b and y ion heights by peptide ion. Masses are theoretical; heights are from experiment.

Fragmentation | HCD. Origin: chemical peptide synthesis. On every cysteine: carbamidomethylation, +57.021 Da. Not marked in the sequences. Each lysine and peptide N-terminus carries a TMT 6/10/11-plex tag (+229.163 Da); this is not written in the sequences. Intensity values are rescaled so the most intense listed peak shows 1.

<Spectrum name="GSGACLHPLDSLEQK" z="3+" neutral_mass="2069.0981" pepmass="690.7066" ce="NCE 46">
<MZ>662.313 502.282 376.276 431.245 775.397 504.334 633.377 833.493 287.192 374.224 948.520 746.461 456.732 912.456 619.313 1061.604 1158.657 505.258</MZ>
<intensity>1.00 0.59 0.26 0.26 0.24 0.18 0.13 0.08 0.07 0.07 0.06 0.04 0.03 0.03 0.02 0.02 0.02 0.01</intensity>
<assignment>"b5+" "b4+" "y1+" "b3+" "b6+" "y2+" "y3+" "y5+" "b1+" "b2+" "y6+" "y4+" "b7++" "b7+" "b10++" "y7+" "y8+" "b8++"</assignment>
</Spectrum>

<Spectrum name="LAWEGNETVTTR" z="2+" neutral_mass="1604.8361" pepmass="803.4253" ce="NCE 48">
<MZ>343.254 414.291 175.119 600.371 729.413 276.167 786.435 577.330 900.478 377.214 877.437 476.283 1029.520 1263.596 706.373 1006.480 820.416</MZ>
<intensity>1.00 0.82 0.65 0.26 0.19 0.15 0.12 0.11 0.11 0.08 0.08 0.07 0.04 0.03 0.02 0.02 0.01</intensity>
<assignment>"b1+" "b2+" "y1+" "b3+" "b4+" "y2+" "b5+" "y5+" "b6+" "y3+" "y8+" "y4+" "b7+" "y11+" "y6+" "y9+" "y7+"</assignment>
</Spectrum>

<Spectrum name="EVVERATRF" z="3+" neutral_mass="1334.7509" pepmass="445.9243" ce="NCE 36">
<MZ>458.281 359.213 557.350 494.272 686.392 325.690 489.280 421.750 507.793 423.235 166.086 457.269 322.187 390.212 439.746 878.484</MZ>
<intensity>1.00 0.58 0.43 0.32 0.17 0.15 0.15 0.14 0.14 0.11 0.07 0.06 0.03 0.02 0.02 0.02</intensity>
<assignment>"b2+" "b1+" "b3+" "y4+" "b4+" "y5++" "y8++" "b5++" "b7++" "y3+" "y1+" "b6++" "y2+" "y6++" "y7++" "y7+"</assignment>
</Spectrum>